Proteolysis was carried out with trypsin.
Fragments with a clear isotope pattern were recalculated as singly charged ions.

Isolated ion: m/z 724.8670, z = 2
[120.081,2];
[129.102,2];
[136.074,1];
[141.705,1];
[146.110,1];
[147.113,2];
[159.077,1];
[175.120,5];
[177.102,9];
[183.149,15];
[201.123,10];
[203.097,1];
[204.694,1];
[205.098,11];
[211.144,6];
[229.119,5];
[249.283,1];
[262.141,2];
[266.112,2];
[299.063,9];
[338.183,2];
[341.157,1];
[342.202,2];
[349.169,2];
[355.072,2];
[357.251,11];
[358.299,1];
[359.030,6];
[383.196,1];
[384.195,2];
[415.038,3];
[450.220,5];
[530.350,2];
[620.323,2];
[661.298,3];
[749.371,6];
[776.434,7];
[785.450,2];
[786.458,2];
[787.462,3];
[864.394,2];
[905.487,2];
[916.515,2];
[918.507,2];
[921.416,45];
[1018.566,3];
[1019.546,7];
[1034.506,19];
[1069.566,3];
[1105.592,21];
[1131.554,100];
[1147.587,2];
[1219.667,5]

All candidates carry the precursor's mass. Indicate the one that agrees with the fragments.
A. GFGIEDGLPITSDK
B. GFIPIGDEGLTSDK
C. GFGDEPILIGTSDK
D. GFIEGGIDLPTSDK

Candidate B. b and y ion matches: 5 for A, 11 for B, 6 for C and 6 for D.

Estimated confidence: 0.99
Marked peaks: immonium F = 120.081 | y1-H2O = 129.102 | y1 = 147.113 | a2 = 177.102 | IP-CO internal = 183.149 | b2 = 205.098 | IP internal = 211.144 | y2 = 262.141 | y3 = 349.169 | y4 = 450.220 | y6 = 620.323 | y7 = 749.371 | y8 = 864.394 | y9 = 921.416 | y10 = 1034.506 | y11 = 1131.554